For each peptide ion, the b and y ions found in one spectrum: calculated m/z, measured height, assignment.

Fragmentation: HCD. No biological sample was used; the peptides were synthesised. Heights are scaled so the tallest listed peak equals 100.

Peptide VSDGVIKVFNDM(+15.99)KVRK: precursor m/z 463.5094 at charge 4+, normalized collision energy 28
147.113 [2](y1) 187.108 [4](b2) 339.210 [9](y5^2+) 359.156 [6](b4)
402.282 [2](y3) 465.271 [2](y11^3+) 498.294 [1](y12^3+) 517.301 [15](y13^3+)
527.279 [4](y8^2+) 530.377 [1](y4) 555.643 [23](y14^3+) 576.813 [8](y9^2+)
584.654 [100](y15^3+) 587.809 [6](b11^2+) 640.861 [11](y10^2+) 697.403 [16](y11^2+)
775.448 [7](y13^2+) 832.961 [2](y14^2+)

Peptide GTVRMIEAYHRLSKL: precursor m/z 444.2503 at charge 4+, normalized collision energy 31
132.102 [25](y1) 159.076 [15](b2) 207.627 [7](b4^2+) 251.829 [1](y6^3+)
260.197 [7](y2) 273.147 [4](b5^2+) 329.863 [4](y8^3+) 347.229 [4](y3)
377.240 [19](y6^2+) 414.246 [31](b4) 458.772 [22](y7^2+) 460.313 [2](y4)
494.290 [48](y8^2+) 505.601 [2](b13^3+) 506.285 [27](y12^3+) 539.308 [100](y13^3+)
545.286 [30](b5) 548.300 [14](b14^3+) 558.812 [45](y9^2+) 572.991 [9](y14^3+)
615.354 [14](y10^2+) 616.414 [9](y5) 658.370 [13](b6) 680.874 [3](y11^2+)
753.473 [15](y6) 787.413 [7](b7) 858.450 [3](b8) 916.536 [4](y7)
987.573 [2](y8)

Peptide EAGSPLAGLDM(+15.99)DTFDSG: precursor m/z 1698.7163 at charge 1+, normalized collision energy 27
626.314 [9](b7) 796.420 [18](b9) 1016.388 [14](y9) 1073.409 [45](y10)
1144.446 [55](y11) 1274.557 [17](b13) 1354.583 [100](y13) 1421.625 [15](b14)
1498.637 [21](y15) 1536.652 [17](b15)

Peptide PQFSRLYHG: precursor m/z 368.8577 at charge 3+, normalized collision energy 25
213.098 [27](y2) 226.119 [16](b2) 308.664 [5](b5^2+) 323.177 [1](y5^2+)
365.206 [10](b6^2+) 366.693 [6](y6^2+) 373.187 [2](b3) 376.162 [5](y3)
440.227 [100](y7^2+) 446.737 [19](b7^2+) 489.246 [4](y4) 504.257 [93](y8^2+)
616.320 [2](b5) 645.347 [1](y5) 729.404 [5](b6) 732.379 [12](y6)
879.447 [5](y7)